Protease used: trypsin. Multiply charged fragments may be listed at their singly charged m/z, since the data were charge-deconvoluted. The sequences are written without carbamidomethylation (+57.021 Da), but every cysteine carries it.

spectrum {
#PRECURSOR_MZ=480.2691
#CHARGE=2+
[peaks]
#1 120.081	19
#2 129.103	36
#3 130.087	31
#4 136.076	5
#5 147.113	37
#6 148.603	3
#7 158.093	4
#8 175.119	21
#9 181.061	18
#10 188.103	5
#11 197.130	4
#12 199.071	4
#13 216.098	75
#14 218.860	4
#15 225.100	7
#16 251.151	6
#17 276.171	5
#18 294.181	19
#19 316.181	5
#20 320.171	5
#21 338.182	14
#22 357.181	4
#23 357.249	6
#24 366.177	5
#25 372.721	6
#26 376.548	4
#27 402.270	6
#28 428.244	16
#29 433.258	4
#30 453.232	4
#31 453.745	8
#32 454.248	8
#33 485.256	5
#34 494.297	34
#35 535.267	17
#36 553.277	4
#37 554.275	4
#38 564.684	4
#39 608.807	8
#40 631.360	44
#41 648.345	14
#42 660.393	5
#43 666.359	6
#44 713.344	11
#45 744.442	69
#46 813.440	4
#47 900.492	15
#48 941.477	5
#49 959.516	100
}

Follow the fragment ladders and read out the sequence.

The precursor has m/z 480.2691 and charge 2+, which gives a neutral mass of 958.524 Da.

y ions in order from the C-terminus, measured from water plus a proton (19.018):
y1 147.113: +128.095 = K
y2 294.181: +147.068 = F
y4 494.297: +200.116 = a mass that would fit L/I + S, or T + V
y5 631.360: +137.063 = H
y6 744.442: +113.082 = L/I
From: last y ion; to: whole peptide (MH+); difference: 215.09 = a mass that would fit N + T, or Q + S

From the N-terminus, the b series, with one proton (1.007) as its origin:
b2 216.098: +215.091 = a mass that would fit N + T, or Q + S
b 553.277: +337.179 = an unassigned stretch
b 666.359: +113.082 = L/I
b 813.440: +147.081 = F
MH+ minus water minus the last b ion: 128.08 = K

Across the two ladders, b 553.277 to the complement of y 494.297: 87.04 = S

The steps fix [215.091]LHSLFK, where a mass stands for residues that they leave open. L stands for leucine or isoleucine, which have the same mass.

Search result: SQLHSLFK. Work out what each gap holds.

SQ accounts for the 215.091 gap (calc. 215.091).
The peptide's calculated mass is 958.524 Da.

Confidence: 99%
Annotation: 147.113: y1, 294.181: y2, 494.297: y4, 631.360: y5, 316.181: y5++, 744.442: y6, 372.721: y6++, 216.098: b2, 553.277: b5, 666.359: b6, 813.440: b7, 129.103: y1-H2O, 130.087: y1-NH3, 276.171: y2-H2O, 428.244: y7-NH3++, 199.071: b2-NH3, 535.267: b5-H2O, 648.345: b6-H2O, 188.103: a2, 225.100: int(HS), 251.151: int(LH), 320.171: int(LHS-H2O), 338.182: int(LHS), 120.081: immonium F